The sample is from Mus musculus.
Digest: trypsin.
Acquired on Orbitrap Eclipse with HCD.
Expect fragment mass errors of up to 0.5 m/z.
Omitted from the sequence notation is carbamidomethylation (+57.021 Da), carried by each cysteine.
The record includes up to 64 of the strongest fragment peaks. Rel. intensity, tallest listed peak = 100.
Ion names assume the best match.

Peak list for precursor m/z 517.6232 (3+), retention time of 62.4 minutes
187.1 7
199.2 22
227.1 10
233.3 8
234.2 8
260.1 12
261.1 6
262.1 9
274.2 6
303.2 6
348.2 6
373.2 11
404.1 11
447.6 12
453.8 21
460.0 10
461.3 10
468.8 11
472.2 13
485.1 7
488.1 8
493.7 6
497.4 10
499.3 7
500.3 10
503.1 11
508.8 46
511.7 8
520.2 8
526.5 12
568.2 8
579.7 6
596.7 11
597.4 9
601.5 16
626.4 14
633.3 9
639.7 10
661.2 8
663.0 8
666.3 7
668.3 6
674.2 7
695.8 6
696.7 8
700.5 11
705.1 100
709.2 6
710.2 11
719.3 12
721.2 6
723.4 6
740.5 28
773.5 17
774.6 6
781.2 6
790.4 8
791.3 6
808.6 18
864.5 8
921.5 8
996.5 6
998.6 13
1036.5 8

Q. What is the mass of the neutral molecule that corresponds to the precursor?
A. 1549.848 Da; that is (m/z − 1.00728) times 3.

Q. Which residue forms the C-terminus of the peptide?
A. K, lysine.

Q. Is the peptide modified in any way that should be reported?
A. No, none.

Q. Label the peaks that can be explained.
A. 260.1 [y2] | 373.2 [y3] | 187.1 [y3 2+] | 472.2 [y4] | 601.5 [y5] | 700.5 [y6] | 998.6 [y9] | 500.3 [y9 2+] | 568.2 [y10 2+] | 596.7 [y11 2+] | 705.1 [y13 2+] | 740.5 [y14 2+] | 721.2 [b8-NH3] | 511.7 [p-H2O 3+]

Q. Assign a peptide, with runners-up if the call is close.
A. AASEGHANIVEVLLK [0.99]

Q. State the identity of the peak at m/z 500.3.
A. That's y9 2+ at m/z 500.3, in other words the last 9 residues (ANIVEVLLK), charge 2+.

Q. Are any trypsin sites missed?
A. No.

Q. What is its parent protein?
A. GA-binding protein subunit beta-1 (Gabpb1, Q00420), residues 78 to 92.